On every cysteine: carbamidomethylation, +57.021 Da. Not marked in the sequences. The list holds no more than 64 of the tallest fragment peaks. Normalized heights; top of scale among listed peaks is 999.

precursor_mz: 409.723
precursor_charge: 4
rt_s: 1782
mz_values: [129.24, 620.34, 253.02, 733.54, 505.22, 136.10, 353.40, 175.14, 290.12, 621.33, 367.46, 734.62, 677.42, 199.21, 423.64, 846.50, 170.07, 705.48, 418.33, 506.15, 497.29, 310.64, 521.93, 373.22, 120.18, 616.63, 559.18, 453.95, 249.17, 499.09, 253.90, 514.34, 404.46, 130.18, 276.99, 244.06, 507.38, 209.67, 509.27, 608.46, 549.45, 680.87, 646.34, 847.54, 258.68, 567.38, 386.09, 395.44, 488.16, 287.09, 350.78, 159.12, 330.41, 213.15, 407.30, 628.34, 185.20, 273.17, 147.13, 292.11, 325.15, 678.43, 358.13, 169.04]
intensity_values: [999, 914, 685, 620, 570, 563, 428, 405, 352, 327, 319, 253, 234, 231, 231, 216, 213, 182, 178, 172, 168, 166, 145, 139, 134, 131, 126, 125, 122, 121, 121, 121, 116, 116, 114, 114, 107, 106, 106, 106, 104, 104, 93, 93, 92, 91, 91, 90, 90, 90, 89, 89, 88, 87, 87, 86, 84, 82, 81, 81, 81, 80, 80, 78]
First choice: LYKDGNVLIDSKDR
Assignment confidence: 0.99
Formula: C71H118N20O24; Bond coverage: 8 of 13; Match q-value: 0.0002; Observed mass: 1634.863 Da
Explained peaks: 175.14 [y1], 290.12 [y2], 418.33 [y3], 505.22 [y4], 620.34 [y5], 733.54 [y6], 367.46 [y6++], 846.50 [y7], 616.63 [y11++], 273.17 [y2-NH3], 249.17 [a2], 559.18 [y10++ or b5-H2O], 136.10 [Y immonium], 506.15 [y4 isotope], 621.33 [y5 isotope], 734.62 [y6 isotope], 847.54 [y7 isotope]

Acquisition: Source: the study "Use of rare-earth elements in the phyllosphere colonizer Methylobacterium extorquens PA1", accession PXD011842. The sample analysed here came from Methylorubrum extorquens PA1. Recorded for this sample: strain: PA1; material: bacterial cells. Proteins were cut into peptides with trypsin. The peptide ions were fragmented by HCD; the mass spectrometer was Orbitrap Fusion. Fragments were measured at unit resolution, so match them within 0.5 m/z.